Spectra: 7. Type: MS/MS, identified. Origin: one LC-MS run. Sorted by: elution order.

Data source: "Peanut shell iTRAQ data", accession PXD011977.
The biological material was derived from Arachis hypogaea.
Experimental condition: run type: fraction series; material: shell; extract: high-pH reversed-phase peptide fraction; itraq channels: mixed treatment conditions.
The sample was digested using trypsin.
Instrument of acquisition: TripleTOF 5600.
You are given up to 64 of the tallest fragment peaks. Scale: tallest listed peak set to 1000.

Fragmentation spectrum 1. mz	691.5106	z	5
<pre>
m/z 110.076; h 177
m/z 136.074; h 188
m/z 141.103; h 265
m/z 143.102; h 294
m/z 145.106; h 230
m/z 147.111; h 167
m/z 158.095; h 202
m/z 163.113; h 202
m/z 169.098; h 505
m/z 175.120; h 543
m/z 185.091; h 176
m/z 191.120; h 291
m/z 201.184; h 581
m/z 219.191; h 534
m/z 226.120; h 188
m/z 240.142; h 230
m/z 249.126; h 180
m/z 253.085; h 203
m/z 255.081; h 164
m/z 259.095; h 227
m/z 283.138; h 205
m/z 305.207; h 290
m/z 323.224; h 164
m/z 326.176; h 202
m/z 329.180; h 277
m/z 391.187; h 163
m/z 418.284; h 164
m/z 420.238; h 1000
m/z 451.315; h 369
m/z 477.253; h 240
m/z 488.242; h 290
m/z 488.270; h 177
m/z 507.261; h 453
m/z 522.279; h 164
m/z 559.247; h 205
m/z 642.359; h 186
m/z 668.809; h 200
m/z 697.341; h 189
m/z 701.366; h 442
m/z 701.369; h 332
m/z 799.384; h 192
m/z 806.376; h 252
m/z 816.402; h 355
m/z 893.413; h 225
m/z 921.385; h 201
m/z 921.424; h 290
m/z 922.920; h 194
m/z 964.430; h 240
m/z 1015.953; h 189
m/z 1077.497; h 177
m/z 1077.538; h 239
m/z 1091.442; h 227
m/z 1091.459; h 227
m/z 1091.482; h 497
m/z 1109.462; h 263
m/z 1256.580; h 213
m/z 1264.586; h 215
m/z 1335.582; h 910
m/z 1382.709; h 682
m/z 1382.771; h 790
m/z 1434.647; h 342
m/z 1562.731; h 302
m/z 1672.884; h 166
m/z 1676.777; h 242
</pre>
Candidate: (itraq8)-DSPSDDTSFPAAGGPANQVAFEGDDGRPSER
Probability: 99%
Alternatives: nothing close
Explained peaks: 175.120 y1 | 391.187 y3 | 488.242 y4 | 701.369 y6 | 816.402 y7 | 559.247 y10 2+ | 1335.582 y12 | 1434.647 y13 | 1562.731 y14 | 1676.777 y15 | 922.920 y17 2+ | 420.238 b1 | 806.376 b5 | 921.424 b6 | 1256.580 b9 | 158.095 y1-NH3 | 799.384 y7-NH3 | 1091.482 b8-H2O | 893.413 a6 | 226.120 internal GPA | 283.138 internal PAN

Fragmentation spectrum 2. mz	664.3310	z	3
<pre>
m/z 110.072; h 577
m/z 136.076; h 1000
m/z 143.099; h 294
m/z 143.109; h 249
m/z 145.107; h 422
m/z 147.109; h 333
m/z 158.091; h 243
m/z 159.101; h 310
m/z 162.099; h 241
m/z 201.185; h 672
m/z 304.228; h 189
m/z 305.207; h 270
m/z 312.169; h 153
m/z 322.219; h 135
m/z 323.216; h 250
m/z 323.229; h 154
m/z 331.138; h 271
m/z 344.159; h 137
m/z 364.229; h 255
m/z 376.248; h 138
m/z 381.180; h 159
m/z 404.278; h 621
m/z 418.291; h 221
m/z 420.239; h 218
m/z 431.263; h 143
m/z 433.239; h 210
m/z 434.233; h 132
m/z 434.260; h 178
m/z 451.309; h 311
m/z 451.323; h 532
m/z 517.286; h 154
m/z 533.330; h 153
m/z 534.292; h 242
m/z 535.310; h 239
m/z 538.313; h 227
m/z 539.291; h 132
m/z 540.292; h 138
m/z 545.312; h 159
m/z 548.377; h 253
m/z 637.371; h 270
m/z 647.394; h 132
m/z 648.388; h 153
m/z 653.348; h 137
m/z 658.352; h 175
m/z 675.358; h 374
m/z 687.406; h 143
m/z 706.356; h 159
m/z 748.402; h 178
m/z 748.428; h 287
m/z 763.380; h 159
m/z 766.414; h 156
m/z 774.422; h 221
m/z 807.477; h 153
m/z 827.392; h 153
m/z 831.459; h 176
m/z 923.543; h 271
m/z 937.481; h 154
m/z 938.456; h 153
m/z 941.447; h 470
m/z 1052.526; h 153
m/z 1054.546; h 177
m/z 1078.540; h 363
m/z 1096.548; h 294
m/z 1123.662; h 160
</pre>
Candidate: (itraq8)-ETEYNLYVHSYLR
Probability: 98%
Alternatives: nothing close
Explained peaks: 675.358 y5 | 774.422 y6 | 937.481 y7 | 434.260 b1 | 535.310 b2 | 941.447 b5 | 1054.546 b6 | 158.091 y1-NH3 | 434.233 y3-NH3 | 517.286 b2-H2O | 658.352 precursor-H2O 3+ | 110.072 imm(H) | 136.076 imm(Y)

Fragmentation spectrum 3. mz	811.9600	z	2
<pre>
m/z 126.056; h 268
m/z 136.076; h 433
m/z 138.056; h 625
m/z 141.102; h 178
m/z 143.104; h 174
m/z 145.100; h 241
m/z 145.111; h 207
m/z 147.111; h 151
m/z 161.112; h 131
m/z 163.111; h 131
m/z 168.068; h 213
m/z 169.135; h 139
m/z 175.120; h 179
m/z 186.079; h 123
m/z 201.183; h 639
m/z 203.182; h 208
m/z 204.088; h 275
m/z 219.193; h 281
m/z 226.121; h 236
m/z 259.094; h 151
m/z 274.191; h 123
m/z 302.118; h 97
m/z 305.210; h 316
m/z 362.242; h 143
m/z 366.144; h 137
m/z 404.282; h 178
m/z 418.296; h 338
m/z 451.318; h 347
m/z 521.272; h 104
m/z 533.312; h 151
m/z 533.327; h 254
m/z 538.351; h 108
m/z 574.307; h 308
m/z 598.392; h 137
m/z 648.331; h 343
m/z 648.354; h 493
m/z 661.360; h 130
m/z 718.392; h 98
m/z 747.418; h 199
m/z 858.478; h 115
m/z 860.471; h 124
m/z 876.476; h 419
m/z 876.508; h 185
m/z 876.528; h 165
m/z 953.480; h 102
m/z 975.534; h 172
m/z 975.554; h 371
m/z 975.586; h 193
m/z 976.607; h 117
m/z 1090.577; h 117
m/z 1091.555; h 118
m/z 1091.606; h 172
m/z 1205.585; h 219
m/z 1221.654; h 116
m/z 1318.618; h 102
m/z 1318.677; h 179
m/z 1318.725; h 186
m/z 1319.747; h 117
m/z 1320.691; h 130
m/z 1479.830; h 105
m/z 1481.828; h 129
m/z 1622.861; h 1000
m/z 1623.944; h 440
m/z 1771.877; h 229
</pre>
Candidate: (itraq8)-LDDVPAGIYSLR
Probability: 90%
Alternatives: nothing close
Explained peaks: 175.120 y1 | 876.508 y8 | 975.554 y9 | 1090.577 y10 | 418.296 b1 | 533.327 b2 | 648.354 b3 | 747.418 b4 | 521.272 y4-NH3 | 858.478 y8-H2O | 136.076 imm(Y)

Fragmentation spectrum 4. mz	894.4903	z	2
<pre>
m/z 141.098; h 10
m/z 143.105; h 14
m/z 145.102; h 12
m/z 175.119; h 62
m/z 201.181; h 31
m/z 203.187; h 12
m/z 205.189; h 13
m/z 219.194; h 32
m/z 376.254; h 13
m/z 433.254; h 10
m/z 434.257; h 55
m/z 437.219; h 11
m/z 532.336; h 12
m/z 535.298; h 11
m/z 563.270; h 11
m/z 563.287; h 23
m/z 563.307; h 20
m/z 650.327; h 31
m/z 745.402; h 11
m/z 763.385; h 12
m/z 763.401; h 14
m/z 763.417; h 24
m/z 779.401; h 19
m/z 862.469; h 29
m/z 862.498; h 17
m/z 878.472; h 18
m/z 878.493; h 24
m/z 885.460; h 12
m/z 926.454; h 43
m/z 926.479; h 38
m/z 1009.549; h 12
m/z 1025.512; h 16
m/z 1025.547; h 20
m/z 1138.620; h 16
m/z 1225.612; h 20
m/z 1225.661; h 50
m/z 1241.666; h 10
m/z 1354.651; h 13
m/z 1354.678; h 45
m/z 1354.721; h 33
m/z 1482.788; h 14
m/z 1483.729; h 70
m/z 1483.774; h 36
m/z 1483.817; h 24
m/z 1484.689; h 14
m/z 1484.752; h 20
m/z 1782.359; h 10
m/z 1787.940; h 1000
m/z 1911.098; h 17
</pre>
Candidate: (itraq8)-EESLVFTLQFDR
Probability: 99%
Alternatives: nothing close
Explained peaks: 175.119 y1 | 437.219 y3 | 779.401 y6 | 926.479 y7 | 1025.547 y8 | 1138.620 y9 | 1225.661 y10 | 1354.721 y11 | 434.257 b1 | 563.307 b2 | 650.327 b3 | 763.417 b4 | 862.469 b5 | 1009.549 b6 | 745.402 b4-H2O | 535.298 a2 | 885.460 precursor-H2O 2+

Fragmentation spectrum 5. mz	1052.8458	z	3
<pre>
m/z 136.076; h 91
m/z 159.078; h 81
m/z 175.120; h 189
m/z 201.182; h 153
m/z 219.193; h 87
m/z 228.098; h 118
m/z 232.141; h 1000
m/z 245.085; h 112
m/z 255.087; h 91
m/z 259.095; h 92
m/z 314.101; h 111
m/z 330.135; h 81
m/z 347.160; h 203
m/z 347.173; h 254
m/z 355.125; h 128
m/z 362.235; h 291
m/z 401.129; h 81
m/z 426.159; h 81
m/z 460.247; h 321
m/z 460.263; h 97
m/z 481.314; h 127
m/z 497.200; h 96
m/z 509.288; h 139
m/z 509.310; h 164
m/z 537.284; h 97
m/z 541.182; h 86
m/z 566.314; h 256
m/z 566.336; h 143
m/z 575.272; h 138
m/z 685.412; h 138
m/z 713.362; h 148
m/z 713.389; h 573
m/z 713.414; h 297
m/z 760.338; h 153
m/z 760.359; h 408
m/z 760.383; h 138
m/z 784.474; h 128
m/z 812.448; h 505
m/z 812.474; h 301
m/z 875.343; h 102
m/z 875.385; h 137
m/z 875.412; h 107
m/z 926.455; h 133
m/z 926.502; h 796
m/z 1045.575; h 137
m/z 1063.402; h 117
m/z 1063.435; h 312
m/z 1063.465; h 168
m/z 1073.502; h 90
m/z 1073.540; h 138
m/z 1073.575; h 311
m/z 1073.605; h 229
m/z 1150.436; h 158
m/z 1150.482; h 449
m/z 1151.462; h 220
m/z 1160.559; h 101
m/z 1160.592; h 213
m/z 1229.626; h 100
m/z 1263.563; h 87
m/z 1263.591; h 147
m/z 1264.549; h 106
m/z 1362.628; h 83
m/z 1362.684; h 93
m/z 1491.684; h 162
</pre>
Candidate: (itraq8)-GFGFVNFSSDESASSALSGMDGQDLNGR
Probability: 90%
Alternatives: nothing close
Explained peaks: 175.120 y1 | 232.141 y2 | 362.235 b1 | 509.310 b2 | 566.314 b3 | 713.389 b4 | 812.474 b5 | 926.502 b6 | 1073.575 b7 | 1160.592 b8 | 1362.684 b10 | 1491.684 b11 | 1229.626 b9-H2O | 481.314 a2 | 1045.575 a7

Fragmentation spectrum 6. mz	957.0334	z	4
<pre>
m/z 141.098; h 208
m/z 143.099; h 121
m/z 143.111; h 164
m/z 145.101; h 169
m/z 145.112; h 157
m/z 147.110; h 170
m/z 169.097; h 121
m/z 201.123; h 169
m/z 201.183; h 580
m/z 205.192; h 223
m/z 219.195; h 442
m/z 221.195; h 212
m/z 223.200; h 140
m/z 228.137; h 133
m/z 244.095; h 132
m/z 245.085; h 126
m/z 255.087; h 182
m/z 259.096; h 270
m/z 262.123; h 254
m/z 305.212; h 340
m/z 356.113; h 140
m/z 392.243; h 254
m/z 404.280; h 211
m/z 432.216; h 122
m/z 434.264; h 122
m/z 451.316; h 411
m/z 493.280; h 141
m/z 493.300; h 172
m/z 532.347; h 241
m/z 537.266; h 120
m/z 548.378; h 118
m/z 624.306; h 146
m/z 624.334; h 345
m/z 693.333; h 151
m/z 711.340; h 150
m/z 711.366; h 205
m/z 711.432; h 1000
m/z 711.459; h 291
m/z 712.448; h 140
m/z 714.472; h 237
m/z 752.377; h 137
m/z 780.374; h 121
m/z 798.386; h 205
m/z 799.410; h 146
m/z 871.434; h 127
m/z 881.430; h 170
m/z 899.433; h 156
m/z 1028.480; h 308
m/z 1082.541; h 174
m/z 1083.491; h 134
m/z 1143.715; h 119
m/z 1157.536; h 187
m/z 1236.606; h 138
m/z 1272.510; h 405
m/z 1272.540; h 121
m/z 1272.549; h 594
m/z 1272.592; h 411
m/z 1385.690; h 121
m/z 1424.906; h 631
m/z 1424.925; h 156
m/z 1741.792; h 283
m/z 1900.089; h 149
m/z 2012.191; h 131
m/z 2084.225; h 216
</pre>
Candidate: (itraq8)-STMSSTEEDLENIAIFNVDPALK(itraq8)PYK(itraq8)
Probability: 99%
Alternatives: nothing close
Explained peaks: 451.316 y1 | 711.432 y3 | 1143.715 y4 | 1424.906 y7 | 1900.089 y11 | 2084.225 y13 | 392.243 b1 | 493.300 b2 | 624.334 b3 | 711.366 b4 | 798.386 b5 | 899.433 b6 | 1028.480 b7 | 1157.536 b8 | 1272.549 b9 | 1741.792 b13 | 780.374 b5-H2O | 881.430 b6-H2O | 305.212 cleaved tag

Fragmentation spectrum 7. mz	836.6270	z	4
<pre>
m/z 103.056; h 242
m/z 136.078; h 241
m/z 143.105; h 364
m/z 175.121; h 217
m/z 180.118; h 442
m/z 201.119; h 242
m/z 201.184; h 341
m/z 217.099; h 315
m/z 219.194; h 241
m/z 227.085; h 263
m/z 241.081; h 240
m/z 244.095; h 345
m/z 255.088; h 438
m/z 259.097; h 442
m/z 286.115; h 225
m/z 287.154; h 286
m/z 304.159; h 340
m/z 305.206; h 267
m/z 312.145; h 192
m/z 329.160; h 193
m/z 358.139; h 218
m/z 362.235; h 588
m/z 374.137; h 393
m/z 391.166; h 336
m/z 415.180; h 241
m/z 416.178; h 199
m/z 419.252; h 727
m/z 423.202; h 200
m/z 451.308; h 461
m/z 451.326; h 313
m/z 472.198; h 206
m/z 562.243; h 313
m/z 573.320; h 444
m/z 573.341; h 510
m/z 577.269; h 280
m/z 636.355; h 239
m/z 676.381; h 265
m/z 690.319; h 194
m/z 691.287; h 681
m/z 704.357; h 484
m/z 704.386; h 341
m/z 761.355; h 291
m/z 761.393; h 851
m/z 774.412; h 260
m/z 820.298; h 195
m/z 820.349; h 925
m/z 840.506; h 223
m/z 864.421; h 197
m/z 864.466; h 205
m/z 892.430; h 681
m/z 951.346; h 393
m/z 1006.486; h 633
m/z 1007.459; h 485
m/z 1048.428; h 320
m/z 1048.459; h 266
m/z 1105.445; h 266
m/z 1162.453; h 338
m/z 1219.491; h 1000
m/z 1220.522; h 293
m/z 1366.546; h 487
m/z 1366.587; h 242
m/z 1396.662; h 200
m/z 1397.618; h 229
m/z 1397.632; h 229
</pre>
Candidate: (itraq8)-GGPGMGMNFQDIFSSFFGGGPMEEEEER
Probability: 99%
Alternatives: nothing close
Explained peaks: 175.121 y1 | 304.159 y2 | 562.243 y4 | 691.287 y5 | 1048.428 y8 | 1105.445 y9 | 1162.453 y10 | 1219.491 y11 | 1366.546 y12 | 362.235 b1 | 419.252 b2 | 573.320 b4 | 704.357 b5 | 761.393 b6 | 892.430 b7 | 1006.486 b8 | 416.178 y3-NH3 | 358.139 internal PME